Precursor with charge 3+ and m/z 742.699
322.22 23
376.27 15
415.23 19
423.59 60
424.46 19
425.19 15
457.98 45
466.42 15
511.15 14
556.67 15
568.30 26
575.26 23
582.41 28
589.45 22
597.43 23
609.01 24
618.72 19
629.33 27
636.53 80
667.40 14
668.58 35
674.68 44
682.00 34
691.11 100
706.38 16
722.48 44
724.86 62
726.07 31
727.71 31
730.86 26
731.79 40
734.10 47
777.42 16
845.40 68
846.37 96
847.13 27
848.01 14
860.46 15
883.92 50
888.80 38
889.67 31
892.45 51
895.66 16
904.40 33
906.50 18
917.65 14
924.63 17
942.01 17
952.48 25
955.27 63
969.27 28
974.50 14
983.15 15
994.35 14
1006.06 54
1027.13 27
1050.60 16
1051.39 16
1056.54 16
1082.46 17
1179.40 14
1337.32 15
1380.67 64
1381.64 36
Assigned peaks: 322.22: y2 +FR, 636.53: y5 +VSQ, 917.65: y8 +API, 845.40: b17^2, 888.80: b18^2 +S, 589.45: b12-H2O^2, 568.30: a7, 682.00: b14-H2O^2 or y12-H2O^2, 691.11: y12^2 or b14^2, 846.37: b9 or y7, 1380.67: y12 or b14
Leading candidate: TDGGPPASYFTTNAPIVSQFR
Match confidence: 0.90
Close rivals: none
Modified residues: none; Elemental formula: C100H148N26O32; Theoretical neutral mass: 2225.0753 Da; Share of listed intensity explained: 28%; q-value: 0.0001; Protein match: Carboxylic ester hydrolase (BN1708_010255, A0A0G4KPQ8)

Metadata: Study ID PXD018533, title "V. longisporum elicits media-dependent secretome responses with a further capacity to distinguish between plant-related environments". The sample was prepared from Verticillium longisporum. The sample: strain: Vl43; material: culture supernatant (exoproteome); medium: simulated xylem medium; time: 4 days in test medium after 4 days pre-culture. Proteins were subjected to digestion with trypsin. Fragmentation: CID; instrument: LTQ Orbitrap Velos. Fragment m/z values are accurate only to about 0.5.